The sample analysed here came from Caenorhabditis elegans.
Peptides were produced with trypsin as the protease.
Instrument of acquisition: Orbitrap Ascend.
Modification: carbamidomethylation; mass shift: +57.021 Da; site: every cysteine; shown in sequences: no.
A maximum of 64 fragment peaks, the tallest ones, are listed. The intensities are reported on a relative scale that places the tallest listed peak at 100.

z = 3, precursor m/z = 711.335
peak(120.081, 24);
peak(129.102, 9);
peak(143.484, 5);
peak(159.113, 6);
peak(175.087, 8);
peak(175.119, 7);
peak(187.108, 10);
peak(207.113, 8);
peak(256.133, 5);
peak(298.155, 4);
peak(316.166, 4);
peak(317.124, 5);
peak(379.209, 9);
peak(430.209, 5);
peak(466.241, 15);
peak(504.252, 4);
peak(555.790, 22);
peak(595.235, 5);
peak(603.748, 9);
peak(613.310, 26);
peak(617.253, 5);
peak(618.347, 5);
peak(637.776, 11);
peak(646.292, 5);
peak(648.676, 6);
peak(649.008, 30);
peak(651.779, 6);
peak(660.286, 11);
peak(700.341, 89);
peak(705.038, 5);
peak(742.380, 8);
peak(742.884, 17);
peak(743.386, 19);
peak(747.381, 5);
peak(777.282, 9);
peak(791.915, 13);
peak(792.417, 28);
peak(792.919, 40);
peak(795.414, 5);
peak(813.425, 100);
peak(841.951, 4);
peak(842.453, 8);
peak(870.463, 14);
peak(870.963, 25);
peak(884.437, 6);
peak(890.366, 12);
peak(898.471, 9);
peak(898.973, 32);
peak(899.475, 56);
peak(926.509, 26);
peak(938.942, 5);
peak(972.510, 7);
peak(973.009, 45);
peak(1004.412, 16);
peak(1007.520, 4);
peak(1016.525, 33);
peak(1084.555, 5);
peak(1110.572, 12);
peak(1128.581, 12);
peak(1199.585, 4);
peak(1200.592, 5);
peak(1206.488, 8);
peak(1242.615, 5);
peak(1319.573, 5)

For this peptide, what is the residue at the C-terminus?
That is arginine (R).

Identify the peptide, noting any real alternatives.
GNKDSDCLNW[Oxidation]LLSFSGFR, high

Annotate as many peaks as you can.
120.081 (immonium F), 175.119 (y1), 298.155 (y5-H2O(2+)), 316.166 (internal W[Oxidation]L), 317.124 (internal NW[Oxidation]), 379.209 (y3), 430.209 (internal LNW[Oxidation]), 466.241 (y4), 555.790 (y9-H2O(2+)), 595.235 (b10-NH3(2+)), 603.748 (b10(2+)), 613.310 (y5), 617.253 (b6), 651.779 (b11-NH3(2+)), 660.286 (b11(2+)), 700.341 (y6), 777.282 (b7), 795.414 (y7-H2O), 813.425 (y7), 890.366 (b8), 926.509 (y8), 1004.412 (b9), 1110.572 (y9-H2O), 1128.581 (y9), 1206.488 (b10), 1242.615 (y10), 1319.573 (b11)

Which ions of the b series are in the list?
b6, b7, b8, b9, b10 and b11.

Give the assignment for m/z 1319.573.
mz=1319.573; ion=b11; description=the first 11 residues (GNKDSDCLNWL), charge 1+